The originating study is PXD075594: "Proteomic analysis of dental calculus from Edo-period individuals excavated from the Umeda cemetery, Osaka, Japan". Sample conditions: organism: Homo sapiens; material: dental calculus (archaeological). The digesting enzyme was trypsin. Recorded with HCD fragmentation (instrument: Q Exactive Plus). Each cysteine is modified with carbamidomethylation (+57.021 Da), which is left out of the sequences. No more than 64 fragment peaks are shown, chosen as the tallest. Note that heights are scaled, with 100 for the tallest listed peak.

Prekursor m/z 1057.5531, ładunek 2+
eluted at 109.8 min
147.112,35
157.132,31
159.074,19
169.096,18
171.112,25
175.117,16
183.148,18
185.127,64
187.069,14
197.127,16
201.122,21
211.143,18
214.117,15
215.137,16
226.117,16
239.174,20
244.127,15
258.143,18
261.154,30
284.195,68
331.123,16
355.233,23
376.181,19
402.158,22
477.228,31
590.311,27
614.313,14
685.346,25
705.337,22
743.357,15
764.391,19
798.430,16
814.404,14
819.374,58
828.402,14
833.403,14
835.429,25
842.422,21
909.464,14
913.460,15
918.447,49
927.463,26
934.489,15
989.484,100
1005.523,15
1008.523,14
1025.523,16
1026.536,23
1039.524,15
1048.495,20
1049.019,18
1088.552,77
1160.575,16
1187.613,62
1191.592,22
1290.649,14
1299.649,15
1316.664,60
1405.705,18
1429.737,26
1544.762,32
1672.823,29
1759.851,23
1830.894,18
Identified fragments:
y1	147.112
a2	157.132
internal-AS	159.074
internal-VA	171.112
b2	185.127
internal-AD	187.069
internal-LT-H2O	197.127
internal-VN	214.117
internal-LT	215.137
y2-NH3	244.127
internal-VAS	258.143
y2	261.154
b3	284.195
internal-TDN	331.123
b4	355.233
y3	376.181
y4	477.228
y5	590.311
b8	685.346
y6	705.337
b9	798.430
y7	819.374
y16-NH3^2	828.402
b10-H2O	909.464
y8	918.447
b10	927.463
y9	989.484
b11-H2O	1008.523
b11	1026.536
y10	1088.552
y11	1187.613
y12	1316.664
y13	1429.737
y14	1544.762
y16	1672.823
y17	1759.851
y18	1830.894
Top hit: ALVASGADLEVVAVNDLTDNK
Posterior probability: 0.99
Modified residues: none; Mass error: +0.6 ppm; Explained intensity: 71%; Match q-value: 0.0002; Precursor neutral mass: 2113.092 Da; Stretches of unproven order: A1-L2, G6-A7